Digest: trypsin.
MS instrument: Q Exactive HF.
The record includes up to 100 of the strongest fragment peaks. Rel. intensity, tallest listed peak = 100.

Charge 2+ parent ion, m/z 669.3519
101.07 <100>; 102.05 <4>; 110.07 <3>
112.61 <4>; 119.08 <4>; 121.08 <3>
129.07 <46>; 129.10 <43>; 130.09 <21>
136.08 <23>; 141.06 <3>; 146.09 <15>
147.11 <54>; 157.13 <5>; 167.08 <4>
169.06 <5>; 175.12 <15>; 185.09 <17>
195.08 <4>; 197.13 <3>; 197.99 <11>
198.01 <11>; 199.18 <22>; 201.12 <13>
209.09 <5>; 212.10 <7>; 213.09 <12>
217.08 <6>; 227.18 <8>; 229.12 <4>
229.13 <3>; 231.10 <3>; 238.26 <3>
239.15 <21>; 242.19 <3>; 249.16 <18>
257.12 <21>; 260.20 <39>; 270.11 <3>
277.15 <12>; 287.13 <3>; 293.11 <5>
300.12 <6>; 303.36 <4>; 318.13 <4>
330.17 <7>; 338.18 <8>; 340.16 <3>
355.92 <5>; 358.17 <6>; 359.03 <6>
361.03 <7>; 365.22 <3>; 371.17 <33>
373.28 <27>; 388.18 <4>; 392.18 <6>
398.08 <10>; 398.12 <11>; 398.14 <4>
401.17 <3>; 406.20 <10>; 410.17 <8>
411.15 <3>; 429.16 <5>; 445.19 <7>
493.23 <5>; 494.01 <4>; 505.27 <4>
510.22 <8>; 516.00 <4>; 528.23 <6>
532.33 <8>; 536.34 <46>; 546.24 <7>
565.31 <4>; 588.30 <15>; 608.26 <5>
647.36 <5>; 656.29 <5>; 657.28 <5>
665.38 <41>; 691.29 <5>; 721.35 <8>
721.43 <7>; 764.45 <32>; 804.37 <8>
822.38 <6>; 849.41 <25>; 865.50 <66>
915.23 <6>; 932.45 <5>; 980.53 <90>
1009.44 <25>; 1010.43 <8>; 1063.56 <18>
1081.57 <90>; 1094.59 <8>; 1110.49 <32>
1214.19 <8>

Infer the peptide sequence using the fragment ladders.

For precursor m/z 669.3519 and charge 2+: neutral mass 1336.689 Da.

For the y series, read from the C-terminus and start from water plus a proton (19.018):
y1 147.11: +128.09 = K
y2 260.20: +113.09 = L/I
y3 373.28: +113.08 = L/I
y4 536.34: +163.06 = Y
y5 665.38: +129.04 = E
y6 764.45: +99.07 = V
y7 865.50: +101.05 = T
y8 980.53: +115.03 = D
y9 1081.57: +101.04 = T
Mass difference, last y ion to MH+: 256.13 = possibly Q + Q

In the b series, reading runs from the N-terminus and begins at a proton (1.007):
b(n) 129.07: +128.06 = a gap that may be Q, or A + G (this step gives no order)
b(n) 257.12: +128.05 = Q
b(n) 358.17: +101.05 = T

Partial sequence: (128.06 Da)QTDTVEYLLK. L = Leu or Ile.

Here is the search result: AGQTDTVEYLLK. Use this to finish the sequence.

128.06 Da is AG, whose residues add up to 128.059.
Total: 1336.687 Da calculated, 1336.689 Da from the precursor.

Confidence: secure
Peak assignments:
ion	m/z
a2	101.07
y9	1081.57
y8	980.53
y7	865.50
y1	147.11
y4	536.34
b2	129.07
y1-H2O	129.10
y5	665.38
y2	260.20
y6	764.45
y3	373.28
Y immonium	136.08
internal LL-CO	199.18
b3	257.12
y1-NH3	130.09
internal YL-CO	249.16
y9-H2O	1063.56
internal TV	201.12
internal YL	277.15
internal EYL	406.20
internal LL	227.18
internal DTVE	445.19
internal TVE	330.17
internal VEY	392.18
b4	358.17
internal TD	217.08
internal TDT-H2O	300.12
internal EY	293.11
b7-NH3	656.29
internal TVEY	493.23
internal VE	229.12
internal TDT	318.13
internal EYL-H2O	388.18
E immonium	102.05
internal VEYL	505.27
b4-H2O	340.16
y2-H2O	242.19
internal GQT	287.13
a3	229.13